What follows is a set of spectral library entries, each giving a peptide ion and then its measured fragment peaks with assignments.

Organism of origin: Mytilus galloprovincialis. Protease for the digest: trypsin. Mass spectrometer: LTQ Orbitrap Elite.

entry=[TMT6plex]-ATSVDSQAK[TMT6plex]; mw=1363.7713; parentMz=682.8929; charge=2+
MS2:
132.142 [4%]
176.159 [2%]
186.153 [2%]
221.159 [2%]
230.170 [41%] cleaved tag
253.242 [100%]
257.255 [52%]
261.268 [83%]
273.212 [7%] a1
301.208 [10%] b1
349.304 [2%]
358.228 [2%]
374.260 [3%] a2
375.312 [4%]
376.276 [13%] y1
402.255 [6%] b2
447.314 [8%] y2
461.292 [3%] a3
471.275 [2%] b3-H2O
473.329 [3%]
477.324 [2%]
489.288 [10%] b3
548.361 [3%]
558.344 [2%] y3-NH3
560.359 [4%] a4
572.325 [3%]
575.372 [2%] y3
588.357 [5%] b4
619.398 [3%]
657.659 [2%]
662.404 [21%] y4
675.367 [2%]
703.384 [27%] b5
777.431 [9%] y5
790.413 [3%] b6
807.440 [3%]
821.493 [2%]
842.651 [2%]
876.497 [4%] y6
890.482 [5%] a7
900.460 [3%] b7-H2O
909.432 [4%]
918.478 [11%] b7
963.535 [6%] y7
981.515 [2%]
989.508 [5%] b8
1006.533 [2%]
1007.521 [4%]
1064.578 [8%] y8
1077.959 [2%]
1107.806 [2%]
1117.604 [2%]
1120.855 [2%]
1135.619 [11%]
1189.624 [4%]
1191.639 [3%]
1192.626 [3%]
1206.651 [16%]
1207.652 [57%]
1209.659 [15%]
1223.350 [2%]
1233.288 [2%]
1364.780 [10%] prec
1379.784 [2%]
Certainty: 99%